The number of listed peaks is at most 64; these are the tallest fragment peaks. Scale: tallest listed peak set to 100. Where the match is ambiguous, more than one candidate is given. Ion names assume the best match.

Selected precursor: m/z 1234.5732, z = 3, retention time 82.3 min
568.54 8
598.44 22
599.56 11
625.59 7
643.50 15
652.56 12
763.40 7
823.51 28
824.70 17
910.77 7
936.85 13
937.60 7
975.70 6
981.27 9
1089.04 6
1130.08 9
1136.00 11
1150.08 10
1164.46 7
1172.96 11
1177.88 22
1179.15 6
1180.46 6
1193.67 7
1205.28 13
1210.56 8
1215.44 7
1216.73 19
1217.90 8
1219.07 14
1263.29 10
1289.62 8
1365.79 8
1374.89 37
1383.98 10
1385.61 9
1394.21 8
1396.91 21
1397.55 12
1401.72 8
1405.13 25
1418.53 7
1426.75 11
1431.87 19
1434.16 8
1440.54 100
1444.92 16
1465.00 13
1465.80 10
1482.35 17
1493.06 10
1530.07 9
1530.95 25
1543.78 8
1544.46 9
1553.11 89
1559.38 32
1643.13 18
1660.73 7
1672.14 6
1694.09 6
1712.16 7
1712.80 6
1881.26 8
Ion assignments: no ion series assigned
First choice: unidentified
Measured neutral mass: 3700.698 Da

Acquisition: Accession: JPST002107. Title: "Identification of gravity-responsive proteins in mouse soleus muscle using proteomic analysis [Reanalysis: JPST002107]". Sample origin: Mus musculus. The protease here was trypsin. Measured on LTQ Orbitrap Elite. Fragments were measured at unit resolution, so match them within 0.5 m/z.